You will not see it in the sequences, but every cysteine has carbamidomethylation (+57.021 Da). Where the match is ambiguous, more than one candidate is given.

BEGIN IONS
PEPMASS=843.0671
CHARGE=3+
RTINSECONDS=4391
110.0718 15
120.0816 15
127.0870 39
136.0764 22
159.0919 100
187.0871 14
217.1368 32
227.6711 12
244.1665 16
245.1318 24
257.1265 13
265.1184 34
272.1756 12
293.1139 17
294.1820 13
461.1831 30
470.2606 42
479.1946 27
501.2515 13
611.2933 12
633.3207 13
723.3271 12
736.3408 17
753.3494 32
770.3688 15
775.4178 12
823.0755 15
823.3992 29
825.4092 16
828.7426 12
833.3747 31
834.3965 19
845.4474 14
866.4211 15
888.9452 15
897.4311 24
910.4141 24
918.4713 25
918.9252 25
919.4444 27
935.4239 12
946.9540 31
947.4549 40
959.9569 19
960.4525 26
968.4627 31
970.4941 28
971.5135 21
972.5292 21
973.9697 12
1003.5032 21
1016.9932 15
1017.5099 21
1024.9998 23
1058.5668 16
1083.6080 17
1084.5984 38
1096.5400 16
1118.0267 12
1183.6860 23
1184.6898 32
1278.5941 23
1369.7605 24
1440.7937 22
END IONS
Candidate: EYWLVK(carb)NSWGHNFGEEGYIR [tentative, 40%]
Annotation: 110.0718 = imm. H; 120.0816 = imm. F; 136.0764 = imm. Y; 159.0919 = imm. W; 265.1184 = a2; 293.1139 = b2; 461.1831 = b3-H2O; 479.1946 = b3; 611.2933 = y10++; 770.3688 = b12-H2O++; 823.3992 = y7; 833.3747 = y14++; 910.4141 = y15-NH3++; 918.9252 = y15++; 959.9569 = y16-NH3++; 960.4525 = y16-NH3++ isotope; 968.4627 = y16++; 1024.9998 = y17++; 1118.0267 = y18++; 1278.5941 = y11

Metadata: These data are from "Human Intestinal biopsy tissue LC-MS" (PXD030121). This sample is of Homo sapiens origin. Conditions of this sample: material: colon biopsy tissue; clinical group: severe ulcerative colitis; treatment: none (no infliximab history). Protein digestion was performed with trypsin. The fragmentation method was HCD, and the measurements were made on Orbitrap Exploris 480.